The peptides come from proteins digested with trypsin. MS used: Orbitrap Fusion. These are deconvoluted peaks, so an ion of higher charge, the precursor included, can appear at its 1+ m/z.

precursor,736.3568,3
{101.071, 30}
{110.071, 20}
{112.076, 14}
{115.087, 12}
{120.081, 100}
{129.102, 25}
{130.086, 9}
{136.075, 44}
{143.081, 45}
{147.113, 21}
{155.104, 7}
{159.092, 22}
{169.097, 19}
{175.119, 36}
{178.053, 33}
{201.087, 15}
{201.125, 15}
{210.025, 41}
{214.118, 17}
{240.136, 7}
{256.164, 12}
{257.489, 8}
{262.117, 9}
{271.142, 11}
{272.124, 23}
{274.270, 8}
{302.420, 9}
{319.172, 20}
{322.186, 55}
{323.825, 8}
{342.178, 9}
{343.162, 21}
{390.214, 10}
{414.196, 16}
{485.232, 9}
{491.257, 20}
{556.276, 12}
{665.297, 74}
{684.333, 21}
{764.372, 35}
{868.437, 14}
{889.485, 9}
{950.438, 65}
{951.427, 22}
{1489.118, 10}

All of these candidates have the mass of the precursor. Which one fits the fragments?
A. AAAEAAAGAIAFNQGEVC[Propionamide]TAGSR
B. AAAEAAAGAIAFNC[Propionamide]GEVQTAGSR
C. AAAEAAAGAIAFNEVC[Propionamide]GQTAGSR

Choice A, AAAEAAAGAIAFNQGEVC[Propionamide]TAGSR. Per candidate, the matched b and y ions number 15 for A, 12 for B and 12 for C.

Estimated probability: 90%
What each peak is:
ion	m/z
imm. F	120.081
y(6)	665.297
y(9)	950.438
b(2)	143.081
y(1)	175.119
y(7)	764.372
imm. Q	101.071
int. AAE	272.124
b(4)	343.162
b(9)	684.333
y(5)	491.257
y(3)	319.172
b(3)	214.118
b(5)	414.196
int. AE	201.087
b(11)	868.437
b(7)	556.276
a(2)	115.087
int. AIA	256.164
int. AAAG	271.142
y(4)	390.214
b(6)	485.232
int. FN	262.117